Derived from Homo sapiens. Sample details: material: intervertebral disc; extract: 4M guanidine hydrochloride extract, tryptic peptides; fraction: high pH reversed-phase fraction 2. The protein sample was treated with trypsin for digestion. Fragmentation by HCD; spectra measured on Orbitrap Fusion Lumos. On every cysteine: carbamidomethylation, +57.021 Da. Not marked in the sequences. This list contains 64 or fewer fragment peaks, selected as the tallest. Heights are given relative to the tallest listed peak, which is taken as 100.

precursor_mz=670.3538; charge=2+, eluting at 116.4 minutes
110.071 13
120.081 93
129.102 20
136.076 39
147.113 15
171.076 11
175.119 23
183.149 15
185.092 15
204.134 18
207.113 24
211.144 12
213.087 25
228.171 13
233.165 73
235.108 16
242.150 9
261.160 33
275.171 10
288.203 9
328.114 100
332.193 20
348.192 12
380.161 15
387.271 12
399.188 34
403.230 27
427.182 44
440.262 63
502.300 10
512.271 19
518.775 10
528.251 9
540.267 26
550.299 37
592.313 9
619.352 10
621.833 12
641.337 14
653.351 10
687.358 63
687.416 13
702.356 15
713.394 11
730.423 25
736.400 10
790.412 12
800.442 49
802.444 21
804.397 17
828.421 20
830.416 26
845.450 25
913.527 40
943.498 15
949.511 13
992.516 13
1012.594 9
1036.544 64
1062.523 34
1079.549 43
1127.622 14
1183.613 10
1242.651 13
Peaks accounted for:
- 175.119: y1 +R
- 288.203: y2 +L
- 387.271: y3 +V
- 502.300: y4 +D
- 730.423: y6 +GK[Carbamyl]
- 845.450: y7 +D
- 992.516: y8 +F
- 1079.549: y9 +S
- 261.160: b2 +IF
- 348.192: b3 +S
- 713.394: y6-NH3
- 828.421: y7-NH3
- 1062.523: y9-NH3
- 233.165: a2
- 120.081: immonium F
Top candidate: IFSFDGK[Carbamyl]DVLR
Chance of being right: 0.90
Mods: carbamylation on K7
Theoretical neutral mass: 1338.6932 Da
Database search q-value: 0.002
Protein: Collagen alpha-1(XVIII) chain (COL18A1, P39060)
Protein positions: 1671-1681
Species: Homo sapiens